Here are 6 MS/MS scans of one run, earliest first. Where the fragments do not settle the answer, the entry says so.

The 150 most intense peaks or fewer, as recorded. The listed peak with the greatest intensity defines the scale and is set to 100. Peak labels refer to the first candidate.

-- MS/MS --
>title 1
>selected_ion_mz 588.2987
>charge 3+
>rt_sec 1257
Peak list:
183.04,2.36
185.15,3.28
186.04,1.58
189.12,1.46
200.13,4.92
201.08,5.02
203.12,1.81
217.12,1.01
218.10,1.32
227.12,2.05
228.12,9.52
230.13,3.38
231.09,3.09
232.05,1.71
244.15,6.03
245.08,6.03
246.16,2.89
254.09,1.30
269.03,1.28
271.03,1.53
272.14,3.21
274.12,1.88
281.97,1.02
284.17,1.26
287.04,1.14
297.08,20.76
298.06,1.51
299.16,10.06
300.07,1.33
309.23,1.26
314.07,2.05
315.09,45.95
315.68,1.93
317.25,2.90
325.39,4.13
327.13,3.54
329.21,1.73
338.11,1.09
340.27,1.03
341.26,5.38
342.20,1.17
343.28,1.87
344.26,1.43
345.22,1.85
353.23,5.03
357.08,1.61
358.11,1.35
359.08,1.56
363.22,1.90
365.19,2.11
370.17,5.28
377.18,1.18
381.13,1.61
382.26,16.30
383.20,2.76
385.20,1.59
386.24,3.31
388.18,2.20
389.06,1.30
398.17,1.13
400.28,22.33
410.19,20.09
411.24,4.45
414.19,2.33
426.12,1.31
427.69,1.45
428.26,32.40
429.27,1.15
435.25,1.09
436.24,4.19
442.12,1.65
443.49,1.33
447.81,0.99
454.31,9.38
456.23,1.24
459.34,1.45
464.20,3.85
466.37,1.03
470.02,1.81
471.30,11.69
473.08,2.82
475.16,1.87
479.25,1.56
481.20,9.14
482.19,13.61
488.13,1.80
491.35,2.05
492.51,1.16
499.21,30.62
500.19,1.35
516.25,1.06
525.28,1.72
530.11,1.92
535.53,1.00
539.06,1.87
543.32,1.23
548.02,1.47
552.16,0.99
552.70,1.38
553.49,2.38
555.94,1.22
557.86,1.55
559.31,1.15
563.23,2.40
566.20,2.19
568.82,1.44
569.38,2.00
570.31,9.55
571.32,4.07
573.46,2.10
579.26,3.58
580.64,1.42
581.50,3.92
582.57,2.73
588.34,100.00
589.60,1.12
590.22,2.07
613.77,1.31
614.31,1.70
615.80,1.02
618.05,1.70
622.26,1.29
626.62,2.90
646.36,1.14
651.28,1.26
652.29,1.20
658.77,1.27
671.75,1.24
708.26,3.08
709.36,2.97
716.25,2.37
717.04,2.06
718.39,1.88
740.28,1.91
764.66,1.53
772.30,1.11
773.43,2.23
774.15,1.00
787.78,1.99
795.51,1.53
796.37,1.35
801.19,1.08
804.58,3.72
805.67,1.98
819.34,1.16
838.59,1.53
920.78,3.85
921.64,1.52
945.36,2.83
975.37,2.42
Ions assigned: no ion series assigned
Best candidate: unidentified
Precursor neutral mass: 1761.874 Da

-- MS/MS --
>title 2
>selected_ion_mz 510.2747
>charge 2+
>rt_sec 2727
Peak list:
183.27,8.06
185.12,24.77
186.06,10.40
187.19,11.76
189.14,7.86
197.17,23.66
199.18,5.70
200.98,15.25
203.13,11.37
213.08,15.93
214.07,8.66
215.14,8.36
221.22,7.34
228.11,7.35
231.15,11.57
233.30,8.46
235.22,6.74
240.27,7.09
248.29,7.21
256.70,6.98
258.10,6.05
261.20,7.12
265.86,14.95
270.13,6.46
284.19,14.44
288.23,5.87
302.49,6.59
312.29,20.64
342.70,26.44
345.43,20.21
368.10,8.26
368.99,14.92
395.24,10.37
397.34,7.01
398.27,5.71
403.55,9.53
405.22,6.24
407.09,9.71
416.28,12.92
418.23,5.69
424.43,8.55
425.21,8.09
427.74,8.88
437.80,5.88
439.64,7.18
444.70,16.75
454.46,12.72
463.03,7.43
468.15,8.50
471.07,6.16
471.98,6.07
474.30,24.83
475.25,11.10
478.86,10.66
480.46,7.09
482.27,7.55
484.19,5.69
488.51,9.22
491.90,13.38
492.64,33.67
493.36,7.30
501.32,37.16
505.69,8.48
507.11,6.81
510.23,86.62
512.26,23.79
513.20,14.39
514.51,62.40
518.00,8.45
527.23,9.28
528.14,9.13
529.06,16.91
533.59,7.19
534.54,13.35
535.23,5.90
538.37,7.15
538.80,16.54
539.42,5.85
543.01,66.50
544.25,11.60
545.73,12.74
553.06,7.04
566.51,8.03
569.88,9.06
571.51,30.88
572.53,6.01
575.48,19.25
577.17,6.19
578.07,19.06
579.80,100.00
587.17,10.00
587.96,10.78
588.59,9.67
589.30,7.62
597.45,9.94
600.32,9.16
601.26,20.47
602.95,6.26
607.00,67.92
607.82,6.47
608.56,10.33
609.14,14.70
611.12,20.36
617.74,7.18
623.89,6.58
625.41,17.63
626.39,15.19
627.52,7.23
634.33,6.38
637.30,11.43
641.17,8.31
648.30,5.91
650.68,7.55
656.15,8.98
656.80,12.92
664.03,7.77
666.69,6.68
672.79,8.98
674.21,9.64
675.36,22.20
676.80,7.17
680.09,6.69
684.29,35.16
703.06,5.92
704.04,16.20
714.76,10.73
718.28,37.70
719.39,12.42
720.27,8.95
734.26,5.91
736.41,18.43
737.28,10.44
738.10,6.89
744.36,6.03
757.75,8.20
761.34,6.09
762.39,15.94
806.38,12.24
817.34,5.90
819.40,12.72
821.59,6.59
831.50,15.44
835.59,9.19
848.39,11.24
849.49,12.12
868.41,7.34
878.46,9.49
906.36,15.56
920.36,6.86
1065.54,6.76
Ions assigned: no ion series assigned
Best candidate: no reliable match
Precursor neutral mass: 1018.535 Da

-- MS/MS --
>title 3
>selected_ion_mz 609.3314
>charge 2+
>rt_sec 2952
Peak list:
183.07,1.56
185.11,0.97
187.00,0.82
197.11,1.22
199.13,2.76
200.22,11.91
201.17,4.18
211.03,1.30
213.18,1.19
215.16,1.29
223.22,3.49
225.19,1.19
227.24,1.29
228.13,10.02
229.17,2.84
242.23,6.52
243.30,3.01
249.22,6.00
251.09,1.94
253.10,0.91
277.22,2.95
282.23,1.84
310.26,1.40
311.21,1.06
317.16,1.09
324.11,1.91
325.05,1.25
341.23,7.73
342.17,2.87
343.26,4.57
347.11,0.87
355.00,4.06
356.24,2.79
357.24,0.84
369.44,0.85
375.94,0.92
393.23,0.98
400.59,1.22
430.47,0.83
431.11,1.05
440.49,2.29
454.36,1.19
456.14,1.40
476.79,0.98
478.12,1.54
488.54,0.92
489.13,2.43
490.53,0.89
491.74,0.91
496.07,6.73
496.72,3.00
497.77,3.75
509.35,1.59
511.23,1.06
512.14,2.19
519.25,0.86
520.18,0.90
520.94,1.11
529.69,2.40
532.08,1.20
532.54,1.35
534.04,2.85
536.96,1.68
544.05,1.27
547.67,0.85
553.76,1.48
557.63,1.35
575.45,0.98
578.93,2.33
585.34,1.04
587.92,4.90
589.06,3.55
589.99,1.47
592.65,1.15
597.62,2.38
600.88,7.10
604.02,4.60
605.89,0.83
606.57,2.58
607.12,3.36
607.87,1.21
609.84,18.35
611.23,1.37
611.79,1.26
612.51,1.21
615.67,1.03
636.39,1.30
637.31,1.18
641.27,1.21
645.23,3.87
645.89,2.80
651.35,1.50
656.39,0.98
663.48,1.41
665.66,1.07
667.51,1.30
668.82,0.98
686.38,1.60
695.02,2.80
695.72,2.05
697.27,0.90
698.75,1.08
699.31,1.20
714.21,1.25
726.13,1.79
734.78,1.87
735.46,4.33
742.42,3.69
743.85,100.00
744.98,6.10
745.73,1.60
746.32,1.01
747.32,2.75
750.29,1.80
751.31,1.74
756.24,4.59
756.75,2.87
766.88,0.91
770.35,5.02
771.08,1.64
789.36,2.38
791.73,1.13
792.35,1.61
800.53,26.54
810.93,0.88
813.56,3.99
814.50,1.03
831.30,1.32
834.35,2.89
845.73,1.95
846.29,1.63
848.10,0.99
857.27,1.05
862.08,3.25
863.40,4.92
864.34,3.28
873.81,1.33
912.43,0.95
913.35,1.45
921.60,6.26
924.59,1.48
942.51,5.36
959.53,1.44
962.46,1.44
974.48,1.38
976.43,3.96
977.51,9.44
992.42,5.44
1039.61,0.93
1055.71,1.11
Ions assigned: no ion series assigned
Best candidate: no reliable match
Precursor neutral mass: 1216.648 Da

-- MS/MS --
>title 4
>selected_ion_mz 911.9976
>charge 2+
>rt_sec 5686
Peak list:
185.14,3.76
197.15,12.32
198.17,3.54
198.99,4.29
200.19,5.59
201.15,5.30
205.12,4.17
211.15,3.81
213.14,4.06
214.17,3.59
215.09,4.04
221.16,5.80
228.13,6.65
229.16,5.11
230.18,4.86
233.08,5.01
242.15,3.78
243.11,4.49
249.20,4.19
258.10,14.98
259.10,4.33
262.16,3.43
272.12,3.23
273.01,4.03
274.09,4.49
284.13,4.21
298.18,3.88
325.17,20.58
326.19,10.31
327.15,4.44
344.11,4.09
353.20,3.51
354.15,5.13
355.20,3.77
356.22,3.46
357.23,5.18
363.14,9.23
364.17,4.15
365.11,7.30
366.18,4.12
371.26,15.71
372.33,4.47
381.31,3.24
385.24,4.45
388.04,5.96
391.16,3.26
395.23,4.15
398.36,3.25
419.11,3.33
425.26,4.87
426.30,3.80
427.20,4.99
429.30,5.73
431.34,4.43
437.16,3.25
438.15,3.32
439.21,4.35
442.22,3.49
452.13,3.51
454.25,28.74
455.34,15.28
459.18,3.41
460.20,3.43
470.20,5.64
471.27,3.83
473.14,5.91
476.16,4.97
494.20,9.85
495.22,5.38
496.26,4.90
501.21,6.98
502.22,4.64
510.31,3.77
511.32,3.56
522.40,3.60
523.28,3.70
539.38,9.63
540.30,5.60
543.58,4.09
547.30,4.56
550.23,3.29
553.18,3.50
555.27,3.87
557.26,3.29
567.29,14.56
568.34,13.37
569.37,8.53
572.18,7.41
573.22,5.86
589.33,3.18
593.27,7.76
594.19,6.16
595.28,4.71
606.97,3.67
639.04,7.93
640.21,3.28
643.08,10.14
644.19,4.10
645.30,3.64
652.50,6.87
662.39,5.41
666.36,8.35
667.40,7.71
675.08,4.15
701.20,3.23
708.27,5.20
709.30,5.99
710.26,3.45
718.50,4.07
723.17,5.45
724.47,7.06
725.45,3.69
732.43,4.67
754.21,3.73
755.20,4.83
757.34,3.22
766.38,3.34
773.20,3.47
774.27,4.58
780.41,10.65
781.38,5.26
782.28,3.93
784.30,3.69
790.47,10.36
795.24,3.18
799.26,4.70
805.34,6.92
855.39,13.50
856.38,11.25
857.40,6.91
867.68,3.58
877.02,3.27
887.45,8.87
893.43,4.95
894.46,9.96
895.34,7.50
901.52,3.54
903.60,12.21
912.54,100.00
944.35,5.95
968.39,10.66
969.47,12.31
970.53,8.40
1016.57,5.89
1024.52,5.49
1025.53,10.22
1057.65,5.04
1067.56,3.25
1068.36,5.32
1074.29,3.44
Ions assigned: 666.36 y6; 780.41 y8 +GG; 893.43 y9 +L; 1024.52 y10 +M; 249.20 b2 +TF; 363.14 b3 +N; 476.16 b4 +L; 459.18 b4-NH3; 555.27 b5-H2O; 221.16 a2
Best candidate: TFNLPLLMLGGGGYTIR
Estimated confidence: good, 90%
Could also be: none in contention
Precursor error: -0.3 ppm; Bond coverage: 7 of 16; Precursor neutral mass: 1821.981 Da

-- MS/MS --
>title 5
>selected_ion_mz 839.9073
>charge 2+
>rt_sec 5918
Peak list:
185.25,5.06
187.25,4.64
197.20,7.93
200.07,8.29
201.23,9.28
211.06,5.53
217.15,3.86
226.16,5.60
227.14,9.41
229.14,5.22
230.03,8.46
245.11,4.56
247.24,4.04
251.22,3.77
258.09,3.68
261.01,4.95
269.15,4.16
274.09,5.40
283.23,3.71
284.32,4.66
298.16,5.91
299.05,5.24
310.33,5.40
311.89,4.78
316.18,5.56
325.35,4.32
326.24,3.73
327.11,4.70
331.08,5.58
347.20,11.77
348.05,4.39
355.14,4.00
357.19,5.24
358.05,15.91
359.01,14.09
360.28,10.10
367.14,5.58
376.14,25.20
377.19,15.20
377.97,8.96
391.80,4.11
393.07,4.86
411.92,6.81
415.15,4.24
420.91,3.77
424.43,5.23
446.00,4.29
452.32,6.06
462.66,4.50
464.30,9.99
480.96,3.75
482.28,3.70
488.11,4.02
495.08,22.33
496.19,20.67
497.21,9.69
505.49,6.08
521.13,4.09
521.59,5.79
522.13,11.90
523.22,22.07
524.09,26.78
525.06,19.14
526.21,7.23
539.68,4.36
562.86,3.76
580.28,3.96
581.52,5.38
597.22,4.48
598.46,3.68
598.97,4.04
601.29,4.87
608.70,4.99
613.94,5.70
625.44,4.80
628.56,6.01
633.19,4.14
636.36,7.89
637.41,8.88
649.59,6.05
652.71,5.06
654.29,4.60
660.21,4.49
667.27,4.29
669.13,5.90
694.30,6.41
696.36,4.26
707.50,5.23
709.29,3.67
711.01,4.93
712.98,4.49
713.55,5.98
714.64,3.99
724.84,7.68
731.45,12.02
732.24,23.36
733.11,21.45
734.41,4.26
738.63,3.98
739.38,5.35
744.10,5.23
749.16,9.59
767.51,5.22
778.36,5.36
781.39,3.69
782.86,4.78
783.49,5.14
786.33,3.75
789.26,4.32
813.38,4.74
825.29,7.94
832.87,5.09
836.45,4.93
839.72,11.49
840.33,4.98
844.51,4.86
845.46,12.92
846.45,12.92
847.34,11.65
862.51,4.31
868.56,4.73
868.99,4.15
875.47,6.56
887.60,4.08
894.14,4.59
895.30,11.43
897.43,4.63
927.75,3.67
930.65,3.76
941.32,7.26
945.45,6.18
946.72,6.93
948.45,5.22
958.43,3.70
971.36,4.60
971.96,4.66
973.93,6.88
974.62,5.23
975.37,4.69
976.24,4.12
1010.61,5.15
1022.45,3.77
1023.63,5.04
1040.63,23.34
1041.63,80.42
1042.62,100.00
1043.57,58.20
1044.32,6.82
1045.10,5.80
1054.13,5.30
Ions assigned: no ion series assigned
Best candidate: not identified
Precursor neutral mass: 1677.800 Da

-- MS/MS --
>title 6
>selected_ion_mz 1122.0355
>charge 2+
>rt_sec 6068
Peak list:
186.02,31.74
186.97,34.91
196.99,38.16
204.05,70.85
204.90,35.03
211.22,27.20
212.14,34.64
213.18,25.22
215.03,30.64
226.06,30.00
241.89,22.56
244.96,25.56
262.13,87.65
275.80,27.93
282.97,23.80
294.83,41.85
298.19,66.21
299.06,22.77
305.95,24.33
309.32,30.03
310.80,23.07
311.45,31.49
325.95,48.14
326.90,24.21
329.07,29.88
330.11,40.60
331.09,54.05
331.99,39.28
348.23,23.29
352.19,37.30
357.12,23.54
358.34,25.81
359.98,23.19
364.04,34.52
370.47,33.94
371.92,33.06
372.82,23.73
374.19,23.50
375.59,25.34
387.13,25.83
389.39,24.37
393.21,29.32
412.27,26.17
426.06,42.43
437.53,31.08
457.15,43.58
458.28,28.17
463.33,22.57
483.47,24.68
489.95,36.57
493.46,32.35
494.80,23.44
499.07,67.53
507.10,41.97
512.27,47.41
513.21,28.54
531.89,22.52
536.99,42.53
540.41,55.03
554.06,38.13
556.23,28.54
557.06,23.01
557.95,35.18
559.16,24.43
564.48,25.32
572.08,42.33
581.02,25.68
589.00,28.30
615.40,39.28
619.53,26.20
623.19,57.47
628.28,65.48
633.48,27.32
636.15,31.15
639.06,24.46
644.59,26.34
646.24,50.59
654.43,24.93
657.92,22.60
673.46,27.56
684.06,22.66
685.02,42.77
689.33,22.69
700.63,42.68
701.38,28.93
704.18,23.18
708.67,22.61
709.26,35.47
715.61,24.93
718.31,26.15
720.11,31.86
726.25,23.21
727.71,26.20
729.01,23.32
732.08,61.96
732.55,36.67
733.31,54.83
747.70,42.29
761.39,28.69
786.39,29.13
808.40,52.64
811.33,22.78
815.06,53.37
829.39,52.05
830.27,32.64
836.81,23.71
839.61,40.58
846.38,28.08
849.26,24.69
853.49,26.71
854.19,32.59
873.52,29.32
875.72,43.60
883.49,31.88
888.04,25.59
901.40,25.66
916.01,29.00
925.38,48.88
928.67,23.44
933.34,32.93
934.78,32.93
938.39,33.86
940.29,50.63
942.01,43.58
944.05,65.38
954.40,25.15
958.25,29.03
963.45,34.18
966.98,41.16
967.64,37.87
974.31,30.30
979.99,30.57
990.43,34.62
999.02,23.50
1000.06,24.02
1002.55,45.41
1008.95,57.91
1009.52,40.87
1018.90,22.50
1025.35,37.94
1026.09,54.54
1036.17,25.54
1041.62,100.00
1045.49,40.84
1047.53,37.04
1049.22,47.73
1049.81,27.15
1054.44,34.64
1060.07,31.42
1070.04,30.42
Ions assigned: no ion series assigned
Best candidate: unknown
Precursor neutral mass: 2242.056 Da

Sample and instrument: Biological source: Mus musculus. The study asks which proteins the TP53 target E3 ubiquitin ligase RNF144B controls during suppression of transformation. Oncogene-expressing (E1A and HRas G12V) mouse embryonic fibroblasts carrying a control shRNA against Renilla luciferase or an shRNA against Rnf144b were compared by label-free steady-state proteomics in three biological replicates each. GFP-sorted MEFs lysed in 6 M urea/200 mM ammonium bicarbonate, sonicated, digested with trypsin and Lys-C; 2 µg analysed label-free by LC-MS/MS with a 90 min gradient on an Orbitrap Eclipse; Proteome Discoverer/Mascot search. Recorded for this sample: material: oncogene-expressing (E1A, HRas G12V) mouse embryonic fibroblasts; genotype: Rnf144b knockdown (shRNA); medium: DMEM with 10% FBS. The protease here was trypsin. These are HCD spectra acquired on Orbitrap Eclipse. Expect fragment mass errors of up to 0.5 m/z.